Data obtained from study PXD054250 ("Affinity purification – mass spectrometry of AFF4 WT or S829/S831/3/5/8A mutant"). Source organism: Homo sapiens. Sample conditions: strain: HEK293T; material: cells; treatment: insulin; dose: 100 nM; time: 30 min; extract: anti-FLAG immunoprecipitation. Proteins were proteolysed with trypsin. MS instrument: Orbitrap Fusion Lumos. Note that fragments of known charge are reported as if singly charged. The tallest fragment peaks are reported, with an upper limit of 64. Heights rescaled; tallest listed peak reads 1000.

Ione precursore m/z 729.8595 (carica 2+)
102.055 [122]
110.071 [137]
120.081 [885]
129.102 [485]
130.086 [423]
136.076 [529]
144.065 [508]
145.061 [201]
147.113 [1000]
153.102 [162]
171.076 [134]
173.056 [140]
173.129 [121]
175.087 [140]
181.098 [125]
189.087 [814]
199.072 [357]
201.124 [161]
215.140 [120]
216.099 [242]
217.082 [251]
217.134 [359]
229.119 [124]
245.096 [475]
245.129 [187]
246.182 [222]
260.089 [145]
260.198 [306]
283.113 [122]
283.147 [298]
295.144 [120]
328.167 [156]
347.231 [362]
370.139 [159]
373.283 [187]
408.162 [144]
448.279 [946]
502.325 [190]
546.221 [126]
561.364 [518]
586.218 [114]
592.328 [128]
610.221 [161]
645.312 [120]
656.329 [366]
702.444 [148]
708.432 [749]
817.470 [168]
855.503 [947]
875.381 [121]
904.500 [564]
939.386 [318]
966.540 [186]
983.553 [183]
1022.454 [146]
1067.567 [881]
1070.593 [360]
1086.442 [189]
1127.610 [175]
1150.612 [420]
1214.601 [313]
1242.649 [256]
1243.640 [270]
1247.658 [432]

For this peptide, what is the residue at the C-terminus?
Lysine, K.

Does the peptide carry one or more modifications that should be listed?
Yes, modified as follows: oxidation on M3.

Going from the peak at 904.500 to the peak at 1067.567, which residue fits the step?
Here the gap is 163.067, a match for tyrosine (Y) with its residue mass of 163.063.

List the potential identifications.
FPM[Oxidation]YSETVDLIK
Est. probability: 0.99

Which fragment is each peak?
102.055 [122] E immonium
110.071 [137] n/a
120.081 [885] F immonium
129.102 [485] y1-H2O
130.086 [423] y1-NH3
136.076 [529] Y immonium
144.065 [508] n/a
145.061 [201] n/a
147.113 [1000] y1
153.102 [162] n/a
171.076 [134] n/a
173.056 [140] n/a
173.129 [121] n/a
175.087 [140] n/a
181.098 [125] n/a
189.087 [814] n/a
199.072 [357] n/a
201.124 [161] n/a
215.140 [120] n/a
216.099 [242] n/a
217.082 [251] n/a
217.134 [359] a2
229.119 [124] n/a
245.096 [475] n/a
245.129 [187] b2
246.182 [222] n/a
260.089 [145] n/a
260.198 [306] y2
283.113 [122] n/a
283.147 [298] n/a
295.144 [120] n/a
328.167 [156] b3-CH4SO
347.231 [362] n/a
370.139 [159] n/a
373.283 [187] y3
408.162 [144] internal PM[Oxidation]Y
448.279 [946] n/a
502.325 [190] n/a
546.221 [126] n/a
561.364 [518] n/a
586.218 [114] n/a
592.328 [128] n/a
610.221 [161] n/a
645.312 [120] n/a
656.329 [366] y11++
702.444 [148] n/a
708.432 [749] n/a
817.470 [168] y7
855.503 [947] n/a
875.381 [121] n/a
904.500 [564] y8
939.386 [318] n/a
966.540 [186] n/a
983.553 [183] n/a
1022.454 [146] b9-CH4SO
1067.567 [881] y9
1070.593 [360] n/a
1086.442 [189] b9
1127.610 [175] n/a
1150.612 [420] n/a
1214.601 [313] y10
1242.649 [256] n/a
1243.640 [270] n/a
1247.658 [432] y11-CH4SO

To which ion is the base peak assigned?
Peak at m/z 147.113, assigned y1: the last residue (K), charge 1+.

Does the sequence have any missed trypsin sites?
Count: 0.

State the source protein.
AF4/FMR2 family member 4 (AFF4, Q9UHB7), residues 967 to 978.

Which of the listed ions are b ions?
b2 and b9.